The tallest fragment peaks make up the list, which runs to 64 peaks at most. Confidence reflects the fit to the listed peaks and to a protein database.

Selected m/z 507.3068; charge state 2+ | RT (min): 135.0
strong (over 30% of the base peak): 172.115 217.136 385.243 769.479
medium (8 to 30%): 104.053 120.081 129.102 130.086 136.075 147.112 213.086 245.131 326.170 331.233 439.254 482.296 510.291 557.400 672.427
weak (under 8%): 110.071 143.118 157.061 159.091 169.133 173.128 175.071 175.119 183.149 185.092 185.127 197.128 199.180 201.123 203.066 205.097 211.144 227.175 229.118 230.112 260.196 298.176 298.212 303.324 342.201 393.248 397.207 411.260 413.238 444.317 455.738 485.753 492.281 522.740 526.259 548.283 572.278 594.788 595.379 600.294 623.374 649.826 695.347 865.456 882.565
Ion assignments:
a2+: 217.136
y7+: 769.479
y7++: 385.243
LPD internal: 326.170
PDLIA internal: 510.291
y6+: 672.427
PD internal: 213.086
y5+: 557.400
y3+: 331.233
y1-H2O+: 129.102
y1+: 147.112
immonium M: 104.053
LPDL internal: 439.254
y1-NH3+: 130.086
b2+: 245.131
PDLIAL internal: 623.374
y2+: 260.196
y4+: 444.317
PD-CO internal: 185.092
LIA internal: 298.212
DLIA internal: 413.238
LI-CO internal: 199.180
LP-CO internal: 183.149
DLI internal: 342.201
IA internal: 185.127
DL-CO internal: 201.123
LI internal: 227.175
DL internal: 229.118
y8+: 882.565
LP internal: 211.144
Proposed sequence: MLPDLIALK (confidence 99%)
Calculated monoisotopic mass: 1012.5991 Da
Share of listed intensity explained: 72%
Cleavages seen: 8 of 8
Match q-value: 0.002
Neutral mass: 1012.599 Da

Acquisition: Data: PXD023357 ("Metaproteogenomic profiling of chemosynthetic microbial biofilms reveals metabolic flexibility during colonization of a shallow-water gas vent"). The sample: organism: microbial mat metagenome (Epsilon- and Gammaproteobacteria); material: filamentous microbial biofilm; setting: shallow-water marine gas vent, about 3 m depth; extract: total protein, Laemmli buffer and urea, in-gel trypsin digest; method: label-free nanoLC-MS/MS, C18, Q Exactive HF, data-dependent acquisition. Protein digestion was performed with trypsin.